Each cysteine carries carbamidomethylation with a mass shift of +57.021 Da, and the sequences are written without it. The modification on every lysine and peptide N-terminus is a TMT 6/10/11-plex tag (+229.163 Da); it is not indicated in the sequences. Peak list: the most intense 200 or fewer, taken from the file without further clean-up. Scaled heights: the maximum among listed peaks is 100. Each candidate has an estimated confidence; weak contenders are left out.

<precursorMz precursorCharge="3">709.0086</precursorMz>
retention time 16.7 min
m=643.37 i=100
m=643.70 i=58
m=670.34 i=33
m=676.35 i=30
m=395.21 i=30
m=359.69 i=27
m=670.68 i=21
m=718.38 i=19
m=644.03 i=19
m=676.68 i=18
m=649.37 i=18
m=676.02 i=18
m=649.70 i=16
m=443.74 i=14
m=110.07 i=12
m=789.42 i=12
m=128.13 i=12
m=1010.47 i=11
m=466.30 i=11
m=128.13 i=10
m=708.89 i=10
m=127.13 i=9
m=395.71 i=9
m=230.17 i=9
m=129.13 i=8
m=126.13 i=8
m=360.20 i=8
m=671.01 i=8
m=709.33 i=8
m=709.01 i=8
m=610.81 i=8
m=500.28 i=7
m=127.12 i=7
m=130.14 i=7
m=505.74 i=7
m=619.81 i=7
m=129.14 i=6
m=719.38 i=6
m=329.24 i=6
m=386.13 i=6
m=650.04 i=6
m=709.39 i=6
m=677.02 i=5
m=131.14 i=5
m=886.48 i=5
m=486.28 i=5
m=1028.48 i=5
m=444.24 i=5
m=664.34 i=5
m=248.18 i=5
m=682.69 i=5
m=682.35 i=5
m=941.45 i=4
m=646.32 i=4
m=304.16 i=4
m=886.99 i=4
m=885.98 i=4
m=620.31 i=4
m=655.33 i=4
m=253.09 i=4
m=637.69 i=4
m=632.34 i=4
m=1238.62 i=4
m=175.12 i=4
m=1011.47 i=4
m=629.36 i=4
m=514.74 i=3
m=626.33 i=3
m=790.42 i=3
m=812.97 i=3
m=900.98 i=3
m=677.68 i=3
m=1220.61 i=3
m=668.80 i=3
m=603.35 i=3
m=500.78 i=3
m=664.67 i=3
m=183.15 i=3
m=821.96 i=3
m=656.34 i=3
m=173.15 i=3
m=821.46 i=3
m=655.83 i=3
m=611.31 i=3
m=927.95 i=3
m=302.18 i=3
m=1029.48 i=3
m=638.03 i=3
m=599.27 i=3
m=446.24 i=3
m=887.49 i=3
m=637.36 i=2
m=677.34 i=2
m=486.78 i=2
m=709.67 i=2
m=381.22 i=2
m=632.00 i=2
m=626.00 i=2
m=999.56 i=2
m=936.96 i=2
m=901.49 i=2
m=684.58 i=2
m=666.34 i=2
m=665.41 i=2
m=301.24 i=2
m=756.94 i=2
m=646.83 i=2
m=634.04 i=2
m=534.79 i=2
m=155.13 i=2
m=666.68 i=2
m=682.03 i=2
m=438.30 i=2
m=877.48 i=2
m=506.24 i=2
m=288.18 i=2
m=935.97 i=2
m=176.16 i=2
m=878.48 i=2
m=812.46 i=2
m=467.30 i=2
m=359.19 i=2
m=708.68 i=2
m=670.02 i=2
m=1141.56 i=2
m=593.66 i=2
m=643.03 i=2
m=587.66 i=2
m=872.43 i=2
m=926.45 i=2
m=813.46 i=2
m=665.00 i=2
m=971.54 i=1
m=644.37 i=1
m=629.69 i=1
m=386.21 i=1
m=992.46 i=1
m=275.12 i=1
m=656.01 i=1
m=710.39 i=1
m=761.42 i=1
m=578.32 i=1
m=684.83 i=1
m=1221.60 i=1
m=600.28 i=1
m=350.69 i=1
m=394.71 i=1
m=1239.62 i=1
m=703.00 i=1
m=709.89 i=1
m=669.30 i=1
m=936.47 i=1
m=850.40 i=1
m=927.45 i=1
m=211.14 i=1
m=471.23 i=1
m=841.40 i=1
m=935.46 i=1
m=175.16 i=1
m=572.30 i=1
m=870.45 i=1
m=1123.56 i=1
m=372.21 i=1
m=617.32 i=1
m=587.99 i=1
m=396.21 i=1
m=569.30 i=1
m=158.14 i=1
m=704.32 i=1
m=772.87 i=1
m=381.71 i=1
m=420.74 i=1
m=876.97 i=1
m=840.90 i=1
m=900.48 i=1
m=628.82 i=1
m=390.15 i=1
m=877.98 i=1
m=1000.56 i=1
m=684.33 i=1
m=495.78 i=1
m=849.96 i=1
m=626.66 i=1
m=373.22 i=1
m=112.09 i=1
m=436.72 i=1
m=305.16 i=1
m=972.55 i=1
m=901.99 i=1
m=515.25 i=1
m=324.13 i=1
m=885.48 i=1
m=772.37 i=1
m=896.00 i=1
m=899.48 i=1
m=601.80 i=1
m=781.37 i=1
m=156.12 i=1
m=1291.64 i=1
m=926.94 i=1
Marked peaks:
386.13 → y3 +HDD
872.43 → y5 +KE
436.72 → y5++
668.80 → y9++
704.32 → y10++ +A
329.24 → b1 +V
466.30 → b2 +H
603.35 → b3 +H
302.18 → b3++
718.38 → b4 +D
359.69 → b4++
789.42 → b5 +A
395.21 → b5++
443.74 → b6++ +P
999.56 → b7 +L
500.28 → b7++
870.45 → b11++
941.45 → y6-H3PO4
471.23 → y6-H3PO4++
1028.48 → y7-H3PO4
514.74 → y7-H3PO4++
1141.56 → y8-H3PO4
1238.62 → y9-H3PO4
619.81 → y9-H3PO4++
655.33 → y10-H3PO4++
781.37 → y12-H3PO4++
350.69 → b4-H2O++
386.21 → b5-H2O++
534.79 → b8-H2O++
756.94 → b10-H3PO4++
821.46 → b11-H3PO4++
301.24 → a1
438.30 → a2
761.42 → a5
676.35 → precursor-H3PO4+++
703.00 → precursor-H2O+++
709.01 → precursor+++
183.15 → int PL-CO
211.14 → int PL
253.09 → int HD
275.12 → int HH
324.13 → int HDA
390.15 → int HHD
110.07 → immonium H
230.17 → tag ion
126.13 → reporter ion
127.12 → reporter ion
127.13 → reporter ion
128.13 → reporter ion
128.13 → reporter ion
129.13 → reporter ion
129.14 → reporter ion
130.14 → reporter ion
131.14 → reporter ion
360.20 → b4++ M+1
395.71 → b5++ M+1
396.21 → b5++ M+2
444.24 → b6++ M+1
467.30 → b2 M+1
500.78 → b7++ M+1
515.25 → y7-H3PO4++ M+1
620.31 → y9-H3PO4++ M+1
655.83 → y10-H3PO4++ M+1
669.30 → y9++ M+1
676.68 → precursor-H3PO4+++ M+1
677.02 → precursor-H3PO4+++ M+2
719.38 → b4 M+1
790.42 → b5 M+1
821.96 → b11-H3PO4++ M+1
1000.56 → b7 M+1
1029.48 → y7-H3PO4 M+1
1239.62 → y9-H3PO4 M+1
Best candidate: VHHDAPLSS[+79.9663]KEHDD [highly likely, 90%]; else VHHDAPLS[+79.9663]SKEHDD [less likely, 10%]
Same sequence; the site is what is uncertain.
Modifications: phosphorylation on S9
Elemental formula: C82[13C]8H140N23[15N]2O32P
Monoisotopic mass: 2124.0043 Da
Precursor error: -0.2 ppm
Backbone bonds with an ion: 9 of 13
Source protein: Calumenin-A (calua, Q6IQP3)
Protein positions: 28-41
Protein's organism: Danio rerio
Observed mass: 2124.004 Da

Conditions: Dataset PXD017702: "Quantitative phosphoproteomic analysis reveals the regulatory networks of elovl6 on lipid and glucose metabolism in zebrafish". Species sampled: Danio rerio. Conditions of this sample: material: liver; extract: IMAC phosphopeptide enrichment; tmt mix: wild type and elovl6 knockout livers. The peptides result from digestion with trypsin. The peptide ions were fragmented by HCD; the mass spectrometer was Q Exactive Plus.